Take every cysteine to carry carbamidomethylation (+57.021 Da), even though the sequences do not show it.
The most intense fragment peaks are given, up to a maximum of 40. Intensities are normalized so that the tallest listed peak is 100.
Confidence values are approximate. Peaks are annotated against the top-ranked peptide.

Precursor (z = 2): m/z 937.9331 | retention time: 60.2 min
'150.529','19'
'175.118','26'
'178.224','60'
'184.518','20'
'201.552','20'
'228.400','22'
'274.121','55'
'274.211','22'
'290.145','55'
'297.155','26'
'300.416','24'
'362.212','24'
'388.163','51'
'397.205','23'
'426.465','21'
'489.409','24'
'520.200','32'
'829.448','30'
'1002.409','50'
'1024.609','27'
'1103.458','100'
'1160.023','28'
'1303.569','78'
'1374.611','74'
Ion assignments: 175.118 is y1, 290.145 is y2, 520.200 is y4, 1002.409 is y8, 1103.458 is y9, 1303.569 is y11, 1374.611 is y12, 274.121 is b2, 388.163 is b3
Candidate sequences:
#1 LCNLASITSFTFDDDR | 99%
Explained intensity: 57%
Protein: Phosphoglycerate mutase (MSMEI_0944, I7G4H8)
Residues: 175-190
Observed mass: 1873.852 Da
Residues the ladder does not order: L1-C2, S6-I7, S9-F12

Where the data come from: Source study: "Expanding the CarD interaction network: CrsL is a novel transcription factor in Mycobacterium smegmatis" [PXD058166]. The sample was taken from Mycolicibacterium smegmatis. Recorded for this sample: material: cells; genotype: CarD-FLAG; treatment: anhydrotetracycline induction; dose: 1 ng/mL anhydrotetracycline; time: stationary phase (24 h); medium: Middlebrook 7H9 with 0.2% glycerol and 0.05% Tween 80; extract: anti-FLAG immunoprecipitation eluate. Digest: trypsin. Recorded with HCD fragmentation (instrument: Orbitrap Fusion Lumos).